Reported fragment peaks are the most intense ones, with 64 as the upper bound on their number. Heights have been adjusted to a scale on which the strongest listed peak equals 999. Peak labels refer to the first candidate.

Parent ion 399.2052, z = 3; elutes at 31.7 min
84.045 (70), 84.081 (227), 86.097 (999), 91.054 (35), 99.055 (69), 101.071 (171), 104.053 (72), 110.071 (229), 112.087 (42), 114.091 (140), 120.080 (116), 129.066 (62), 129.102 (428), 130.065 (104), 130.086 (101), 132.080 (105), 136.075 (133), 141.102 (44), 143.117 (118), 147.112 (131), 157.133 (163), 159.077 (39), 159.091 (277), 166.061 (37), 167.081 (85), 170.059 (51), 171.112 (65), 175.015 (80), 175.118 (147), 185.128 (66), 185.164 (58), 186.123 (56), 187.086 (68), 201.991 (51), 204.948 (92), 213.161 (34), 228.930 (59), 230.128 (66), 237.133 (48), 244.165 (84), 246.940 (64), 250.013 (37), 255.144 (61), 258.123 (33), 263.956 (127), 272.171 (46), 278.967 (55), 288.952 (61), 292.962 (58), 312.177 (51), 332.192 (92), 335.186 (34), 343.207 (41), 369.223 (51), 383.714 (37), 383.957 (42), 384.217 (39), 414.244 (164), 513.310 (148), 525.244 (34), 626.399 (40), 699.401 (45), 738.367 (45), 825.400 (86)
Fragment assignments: 84.045 [imm(Q-NH3)]; 84.081 [imm(K-NH3)]; 86.097 [imm(L/I)]; 101.071 [imm(Q)]; 129.102 [y1-H2O]; 130.086 [y1-NH3]; 136.075 [imm(Y)]; 147.112 [y1]; 157.133 [a2]; 159.091 [imm(W)]; 185.128 [b2]; 312.177 [y5 2+]; 332.192 [y3]; 343.207 [a3]; 738.367 [y6]; 825.400 [y7]
Proposed peptide: LAWSDYKGQK (confident)
Modified residues: none
Molecular formula: C55H82N14O16
Monoisotopic mass: 1194.6033 Da
Share of listed intensity explained: 47%
Source protein: Orotate phosphoribosyltransferase (Modular protein) (NITMOv2_4557, A0A0K2GJ23)
Organism: Nitrospira moscoviensis
Measured neutral mass: 1194.594 Da
Residues the ladder does not order: L1-A2, Y6-K7, G8-Q9

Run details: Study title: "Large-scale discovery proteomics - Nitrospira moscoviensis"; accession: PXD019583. Species of origin: Nitrospira moscoviensis. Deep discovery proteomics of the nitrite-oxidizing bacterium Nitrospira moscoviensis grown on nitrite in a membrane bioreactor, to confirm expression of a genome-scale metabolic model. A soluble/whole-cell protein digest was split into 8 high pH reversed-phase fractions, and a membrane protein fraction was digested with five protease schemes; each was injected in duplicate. Proteins were digested with trypsin. The measurements were made on Q Exactive.